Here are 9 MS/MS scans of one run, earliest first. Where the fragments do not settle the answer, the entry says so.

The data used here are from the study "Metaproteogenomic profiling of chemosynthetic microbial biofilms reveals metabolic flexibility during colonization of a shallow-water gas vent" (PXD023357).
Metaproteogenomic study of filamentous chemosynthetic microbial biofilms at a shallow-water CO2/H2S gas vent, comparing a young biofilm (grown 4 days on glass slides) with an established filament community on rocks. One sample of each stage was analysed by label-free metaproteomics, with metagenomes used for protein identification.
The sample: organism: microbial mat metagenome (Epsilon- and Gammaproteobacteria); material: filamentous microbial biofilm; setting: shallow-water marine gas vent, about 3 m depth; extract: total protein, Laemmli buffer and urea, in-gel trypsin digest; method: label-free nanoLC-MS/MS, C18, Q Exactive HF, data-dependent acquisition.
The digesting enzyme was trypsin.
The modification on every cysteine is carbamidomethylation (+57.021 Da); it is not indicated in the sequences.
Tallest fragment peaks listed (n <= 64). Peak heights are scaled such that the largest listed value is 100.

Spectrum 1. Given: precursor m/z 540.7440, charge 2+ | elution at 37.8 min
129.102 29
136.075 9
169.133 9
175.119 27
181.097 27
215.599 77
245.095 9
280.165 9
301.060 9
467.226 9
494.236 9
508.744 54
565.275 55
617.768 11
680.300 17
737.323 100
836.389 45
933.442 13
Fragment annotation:
175.12 → y1
494.24 → y4
565.28 → y5
680.30 → y6
737.32 → y7
836.39 → y8
933.44 → y9
467.23 → y9++
245.10 → b2
181.10 → b2-CH4SO
280.17 → b3-CH4SO
508.74 → prec-CH4SO++
Assignment: M[Oxidation]PVGDAM[Dioxidation]VGR
Probability: 85%
Not ruled out: another sequence or form, 15%
Elemental formula: C42H73N13O16S2
Calculated monoisotopic mass: 1079.4740 Da
Intensity explained: 72%

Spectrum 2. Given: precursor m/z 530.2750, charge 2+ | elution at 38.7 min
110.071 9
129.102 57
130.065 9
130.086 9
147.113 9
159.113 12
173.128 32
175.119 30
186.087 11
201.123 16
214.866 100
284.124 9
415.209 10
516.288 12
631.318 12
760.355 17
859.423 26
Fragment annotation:
175.12 → y1
516.29 → y4
631.32 → y5
760.36 → y6
859.42 → y7
201.12 → b2
173.13 → a2
Assignment: VTVEN[Deamidated]NQVR
Probability: 95%
Elemental formula: C43H74N14O17
Calculated monoisotopic mass: 1058.5356 Da
Intensity explained: 38%

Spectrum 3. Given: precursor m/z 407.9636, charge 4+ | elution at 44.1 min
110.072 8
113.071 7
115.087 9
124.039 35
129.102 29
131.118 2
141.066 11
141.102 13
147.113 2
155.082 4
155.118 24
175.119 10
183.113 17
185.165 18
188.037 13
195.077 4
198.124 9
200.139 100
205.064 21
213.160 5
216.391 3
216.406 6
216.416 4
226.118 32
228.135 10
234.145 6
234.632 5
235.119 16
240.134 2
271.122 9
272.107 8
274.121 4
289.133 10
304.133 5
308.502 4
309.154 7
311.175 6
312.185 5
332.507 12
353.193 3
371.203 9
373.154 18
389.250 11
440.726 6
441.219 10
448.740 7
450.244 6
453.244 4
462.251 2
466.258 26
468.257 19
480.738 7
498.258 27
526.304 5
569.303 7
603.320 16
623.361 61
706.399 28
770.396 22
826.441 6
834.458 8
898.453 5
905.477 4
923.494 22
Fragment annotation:
147.11 → y1
234.15 → y2
371.20 → y3
468.26 → y4
234.63 → y4++
569.30 → y5
228.14 → y6+++
826.44 → y8
923.49 → y9
462.25 → y9++
308.50 → y9+++
205.06 → b2
304.13 → b3
129.10 → y1-H2O
353.19 → y3-H2O
450.24 → y4-H2O
226.12 → y4-NH3++
905.48 → y9-H2O
453.24 → y9-H2O++
141.07 → b2-CH4SO
240.13 → b3-CH4SO
110.07 → immonium H
Assignment: GM[Oxidation]VLCKPGSITPHSK as its M+1 isotope
Probability: 99%
Elemental formula: C69H118N20O21S2
Calculated monoisotopic mass: 1626.8222 Da
Intensity explained: 26%

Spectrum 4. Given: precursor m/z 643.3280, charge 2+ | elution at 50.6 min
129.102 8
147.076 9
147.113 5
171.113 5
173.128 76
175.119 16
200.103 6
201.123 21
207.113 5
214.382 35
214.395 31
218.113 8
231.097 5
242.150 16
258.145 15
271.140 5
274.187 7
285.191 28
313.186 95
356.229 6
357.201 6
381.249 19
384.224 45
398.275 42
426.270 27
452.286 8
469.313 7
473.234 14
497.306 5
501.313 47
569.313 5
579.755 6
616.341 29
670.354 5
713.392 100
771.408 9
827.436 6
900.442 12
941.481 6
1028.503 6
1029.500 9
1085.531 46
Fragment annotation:
175.12 → y1
274.19 → y2
501.31 → y4
616.34 → y5
713.39 → y6
357.20 → y6++
827.44 → y7
941.48 → y8
1028.50 → y9
1085.53 → y10
201.12 → b2
258.15 → b3
173.13 → a2
171.11 → LG internal
Assignment: SLGSNNPN[Deamidated]NLVR
Probability: 99%
Elemental formula: C52H88N18O20
Calculated monoisotopic mass: 1284.6422 Da
Intensity explained: 45%

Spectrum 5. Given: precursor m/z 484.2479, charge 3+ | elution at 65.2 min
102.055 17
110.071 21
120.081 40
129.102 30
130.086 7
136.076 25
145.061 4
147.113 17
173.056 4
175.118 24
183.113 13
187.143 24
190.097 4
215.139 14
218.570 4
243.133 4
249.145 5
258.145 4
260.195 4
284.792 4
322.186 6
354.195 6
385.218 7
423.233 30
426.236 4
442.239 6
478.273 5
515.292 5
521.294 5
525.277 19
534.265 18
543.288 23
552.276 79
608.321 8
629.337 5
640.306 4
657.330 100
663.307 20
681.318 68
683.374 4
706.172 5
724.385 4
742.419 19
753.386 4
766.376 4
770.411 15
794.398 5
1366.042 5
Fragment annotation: no ion series assigned
Assignment: unidentified

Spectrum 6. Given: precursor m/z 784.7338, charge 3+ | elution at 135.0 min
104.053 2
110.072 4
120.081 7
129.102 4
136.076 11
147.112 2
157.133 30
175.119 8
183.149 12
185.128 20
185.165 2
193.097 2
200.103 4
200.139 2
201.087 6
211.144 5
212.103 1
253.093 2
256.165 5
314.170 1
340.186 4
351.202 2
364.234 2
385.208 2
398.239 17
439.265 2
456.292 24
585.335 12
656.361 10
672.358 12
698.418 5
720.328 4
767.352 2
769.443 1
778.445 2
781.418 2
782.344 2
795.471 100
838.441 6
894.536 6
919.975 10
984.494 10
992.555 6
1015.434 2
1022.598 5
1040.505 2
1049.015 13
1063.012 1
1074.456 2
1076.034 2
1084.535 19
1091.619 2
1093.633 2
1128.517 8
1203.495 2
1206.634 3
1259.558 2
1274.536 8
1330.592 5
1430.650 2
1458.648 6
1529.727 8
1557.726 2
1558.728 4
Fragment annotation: no ion series assigned
Assignment: unassigned

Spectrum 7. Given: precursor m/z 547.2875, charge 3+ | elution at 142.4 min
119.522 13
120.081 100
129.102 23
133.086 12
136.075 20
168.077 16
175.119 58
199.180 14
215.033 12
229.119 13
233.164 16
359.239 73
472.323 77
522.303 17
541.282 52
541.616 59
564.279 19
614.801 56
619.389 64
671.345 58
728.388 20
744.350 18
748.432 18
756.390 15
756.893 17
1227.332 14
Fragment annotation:
175.12 → y1
359.24 → y3
472.32 → y4
619.39 → y5
748.43 → y6
564.28 → y9++
614.80 → y10++
671.35 → y11++
756.39 → y13++
168.08 → b2-H2O
744.35 → b7-NH3
541.28 → prec-H2O+++
541.62 → prec-NH3+++
120.08 → immonium F
756.89 → y13++ isotope
Assignment: QGIITPEMEFIAIR and a sodium ion in place of a proton (+21.982 Da), position not fixed by the fragments
Probability: 45%
Not ruled out: QGIITPEMEFIALR plus a sodium ion in place of a proton (+21.982 Da), site not determined, 45%

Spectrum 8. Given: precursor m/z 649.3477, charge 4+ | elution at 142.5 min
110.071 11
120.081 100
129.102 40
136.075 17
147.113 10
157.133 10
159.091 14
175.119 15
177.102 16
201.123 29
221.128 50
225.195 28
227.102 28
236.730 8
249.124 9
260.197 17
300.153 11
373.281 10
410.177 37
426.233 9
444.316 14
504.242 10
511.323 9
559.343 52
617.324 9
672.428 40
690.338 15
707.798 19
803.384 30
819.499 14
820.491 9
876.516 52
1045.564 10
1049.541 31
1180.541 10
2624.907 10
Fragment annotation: no ion series assigned
Assignment: no reliable match

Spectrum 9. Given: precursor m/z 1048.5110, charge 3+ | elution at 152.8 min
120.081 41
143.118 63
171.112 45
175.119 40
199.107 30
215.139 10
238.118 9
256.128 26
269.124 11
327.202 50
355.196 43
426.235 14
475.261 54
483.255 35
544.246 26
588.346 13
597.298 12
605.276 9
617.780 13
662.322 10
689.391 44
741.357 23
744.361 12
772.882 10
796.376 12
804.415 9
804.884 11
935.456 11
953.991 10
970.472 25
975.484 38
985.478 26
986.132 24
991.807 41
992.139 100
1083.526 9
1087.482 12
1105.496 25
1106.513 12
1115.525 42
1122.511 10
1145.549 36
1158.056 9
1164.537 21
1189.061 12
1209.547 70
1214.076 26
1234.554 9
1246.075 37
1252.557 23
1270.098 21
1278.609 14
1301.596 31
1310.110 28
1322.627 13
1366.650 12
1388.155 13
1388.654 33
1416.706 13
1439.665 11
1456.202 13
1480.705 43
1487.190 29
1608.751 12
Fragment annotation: no ion series assigned
Assignment: unknown